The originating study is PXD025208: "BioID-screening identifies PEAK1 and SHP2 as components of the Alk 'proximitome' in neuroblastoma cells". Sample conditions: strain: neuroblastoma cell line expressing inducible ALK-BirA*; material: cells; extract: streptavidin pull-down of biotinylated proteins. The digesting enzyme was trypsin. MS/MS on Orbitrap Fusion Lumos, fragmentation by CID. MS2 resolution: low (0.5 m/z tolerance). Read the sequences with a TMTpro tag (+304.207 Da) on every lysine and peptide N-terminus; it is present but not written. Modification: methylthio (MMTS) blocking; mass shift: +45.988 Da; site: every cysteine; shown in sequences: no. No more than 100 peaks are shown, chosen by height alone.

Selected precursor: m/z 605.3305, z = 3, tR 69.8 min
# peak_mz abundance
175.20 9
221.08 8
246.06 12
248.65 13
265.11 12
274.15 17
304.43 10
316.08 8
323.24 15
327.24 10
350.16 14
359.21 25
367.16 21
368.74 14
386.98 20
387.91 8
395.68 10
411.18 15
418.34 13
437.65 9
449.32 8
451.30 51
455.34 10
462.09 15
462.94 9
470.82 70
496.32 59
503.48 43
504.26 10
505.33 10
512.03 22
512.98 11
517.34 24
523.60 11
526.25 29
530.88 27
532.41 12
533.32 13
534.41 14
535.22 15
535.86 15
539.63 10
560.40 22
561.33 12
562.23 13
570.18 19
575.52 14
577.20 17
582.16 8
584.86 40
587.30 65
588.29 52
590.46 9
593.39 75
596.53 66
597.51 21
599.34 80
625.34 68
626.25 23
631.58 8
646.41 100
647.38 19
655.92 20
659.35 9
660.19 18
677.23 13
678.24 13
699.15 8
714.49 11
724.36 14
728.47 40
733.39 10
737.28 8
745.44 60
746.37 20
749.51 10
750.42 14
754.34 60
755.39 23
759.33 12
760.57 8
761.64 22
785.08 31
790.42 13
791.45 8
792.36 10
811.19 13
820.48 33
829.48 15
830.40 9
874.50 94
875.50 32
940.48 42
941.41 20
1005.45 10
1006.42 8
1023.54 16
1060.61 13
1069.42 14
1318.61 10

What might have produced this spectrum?
LVEVEWEEHLAR
Chance of being right: 0.99
Not ruled out: n/a

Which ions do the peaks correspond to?
y1+ 175.20
y2+ 246.06
y4++ 248.65
y3+ 359.21
b1+ 418.34
y7++ 470.82
y4+ 496.32
b2+ 517.34
b6++ 530.88
y8++ 535.22
y9++ 584.86
precursor-H2O+++ 599.34
y5+ 625.34
y5+ isotope 626.25
b3+ 646.41
b3+ isotope 647.38
y11++ 699.15
b9++ 728.47
b4+ 745.44
b4+ isotope 746.37
y6+ 754.34
y6+ isotope 755.39
b10++ 785.08
b11++ 820.48
b5+ 874.50
b5+ isotope 875.50
y7+ 940.48
y7+ isotope 941.41
b6+ 1060.61
y8+ 1069.42
b8+ 1318.61

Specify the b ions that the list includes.
b1, b2, b3, b4, b5, b6, b8, b9, b10 and b11.